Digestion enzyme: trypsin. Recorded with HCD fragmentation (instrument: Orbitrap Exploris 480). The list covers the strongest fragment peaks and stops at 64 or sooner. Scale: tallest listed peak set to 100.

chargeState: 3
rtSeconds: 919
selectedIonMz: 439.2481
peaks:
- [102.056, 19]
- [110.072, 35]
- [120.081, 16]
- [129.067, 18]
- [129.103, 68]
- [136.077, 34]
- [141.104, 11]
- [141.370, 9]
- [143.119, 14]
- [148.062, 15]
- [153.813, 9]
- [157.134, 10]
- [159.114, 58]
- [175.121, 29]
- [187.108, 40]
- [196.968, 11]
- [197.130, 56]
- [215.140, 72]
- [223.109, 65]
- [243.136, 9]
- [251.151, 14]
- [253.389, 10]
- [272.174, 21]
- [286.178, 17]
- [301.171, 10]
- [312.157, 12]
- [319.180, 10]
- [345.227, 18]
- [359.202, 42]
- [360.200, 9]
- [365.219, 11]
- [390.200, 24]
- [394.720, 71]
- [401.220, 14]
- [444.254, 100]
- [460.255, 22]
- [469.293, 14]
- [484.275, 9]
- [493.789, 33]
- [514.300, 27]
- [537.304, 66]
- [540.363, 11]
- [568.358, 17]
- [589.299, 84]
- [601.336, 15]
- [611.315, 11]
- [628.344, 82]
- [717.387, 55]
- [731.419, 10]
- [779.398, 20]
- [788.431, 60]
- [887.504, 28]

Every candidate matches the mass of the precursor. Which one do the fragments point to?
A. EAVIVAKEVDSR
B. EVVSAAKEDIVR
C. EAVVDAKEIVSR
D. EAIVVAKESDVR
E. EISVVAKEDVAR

Option E. Looking at matched b and y ions, we get 1 for A, 1 for B, 1 for C, 1 for D and 13 for E.

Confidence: 99%
Peak annotations: y1 = 175.12 | y3 = 345.23 | y4 = 460.26 | y5 = 589.30 | y6 = 717.39 | y6++ = 359.20 | y7 = 788.43 | y7++ = 394.72 | y8 = 887.50 | y8++ = 444.25 | y9++ = 493.79 | y10++ = 537.30 | b2 = 243.14 | b3-H2O = 312.16 | a1 = 102.06 | a2 = 215.14 | int(SV-CO) = 159.11 | int(SV) = 187.11 | int(SVV) = 286.18